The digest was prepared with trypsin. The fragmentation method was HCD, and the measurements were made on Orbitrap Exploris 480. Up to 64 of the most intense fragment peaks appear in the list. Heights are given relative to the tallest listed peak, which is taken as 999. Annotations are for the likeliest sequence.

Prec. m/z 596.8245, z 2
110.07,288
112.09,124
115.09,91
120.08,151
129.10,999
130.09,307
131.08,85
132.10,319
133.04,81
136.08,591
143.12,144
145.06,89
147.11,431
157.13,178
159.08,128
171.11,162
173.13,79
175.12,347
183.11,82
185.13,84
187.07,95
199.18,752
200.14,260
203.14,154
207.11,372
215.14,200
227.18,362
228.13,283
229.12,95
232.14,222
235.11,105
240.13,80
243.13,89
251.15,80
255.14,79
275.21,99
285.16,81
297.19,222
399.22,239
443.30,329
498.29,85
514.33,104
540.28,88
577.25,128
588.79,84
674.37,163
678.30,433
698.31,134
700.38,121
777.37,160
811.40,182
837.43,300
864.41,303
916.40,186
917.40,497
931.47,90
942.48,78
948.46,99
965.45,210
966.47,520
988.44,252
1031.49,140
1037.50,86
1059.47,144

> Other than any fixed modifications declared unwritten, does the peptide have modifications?
Yes, the peptide has carbamidomethylation on C5.

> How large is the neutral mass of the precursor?
It comes to 1191.634 Da, via (m/z − 1.00728) × 2.

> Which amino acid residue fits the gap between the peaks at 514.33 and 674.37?
The gap comes to 160.04. The residue that fits is cysteine (C) with carbamidomethylation, residue mass 160.03.

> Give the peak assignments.
y1 147.11
y2 275.21
y4 443.30
y5 514.33
y6 674.37
y7 837.43
y8 966.47
y9^2 540.28
b2 227.18
y1-H2O 129.10
y1-NH3 130.09
y8-H2O 948.46
a2 199.18
int(APA) 240.13
int(PAK) 297.19
immonium C(cam) 133.04
immonium Y 136.08

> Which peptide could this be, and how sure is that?
LLEYC(cam)APAKK 99%